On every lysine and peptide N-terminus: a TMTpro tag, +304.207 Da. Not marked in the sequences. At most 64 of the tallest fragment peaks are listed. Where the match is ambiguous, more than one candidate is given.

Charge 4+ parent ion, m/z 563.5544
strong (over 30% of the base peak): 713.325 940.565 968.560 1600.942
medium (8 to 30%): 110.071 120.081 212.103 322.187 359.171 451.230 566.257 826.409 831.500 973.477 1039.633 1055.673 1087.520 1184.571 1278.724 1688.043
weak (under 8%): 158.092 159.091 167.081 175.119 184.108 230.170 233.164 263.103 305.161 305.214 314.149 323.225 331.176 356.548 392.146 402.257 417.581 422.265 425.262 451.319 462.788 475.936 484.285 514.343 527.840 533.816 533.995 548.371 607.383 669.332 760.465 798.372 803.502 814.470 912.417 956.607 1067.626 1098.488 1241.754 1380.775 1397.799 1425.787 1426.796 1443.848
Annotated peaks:
  110.071 immonium H
  120.081 immonium F
  158.092 y1-NH3
  175.119 y1
  184.108 internal PN-CO
  212.103 internal PN
  263.103 internal FD
  305.161 y2-NH3
  305.214 cleaved tag
  322.187 y2
  356.548 b7+++
  359.171 internal PNF
  392.146 internal FDE
  451.230 y3
  475.936 b10+++
  566.257 y4
  713.325 y5
  760.465 b4
  803.502 a5
  814.470 b5-NH3
  826.409 y6
  831.500 b5
  940.565 a6
  968.560 b6
  973.477 y7
  1039.633 a7
  1067.626 b7
  1087.520 y8
  1184.571 y9
  1278.724 b9
  1397.799 a10
  1425.787 b10
  1426.796 b10 iso1
Candidates: {"RVAEAHVPNFIFDEFR": "99%"}
Mods: only the fixed ones; Error: +0.7 ppm; Matched intensity: 72%; Bonds covered: 12 of 15; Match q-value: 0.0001; Protein match: WASH complex subunit 5 (Washc5, Q8C2E7); Order taken from the database: R1-E4

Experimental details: Organism of origin: Mus musculus. Conditions of this sample: strain: C57BL/6J; genotype: wild type; mixed in run: ages 6, 15, 24 and 30 months. Proteolysis was carried out with trypsin. Spectra from Orbitrap Fusion Lumos.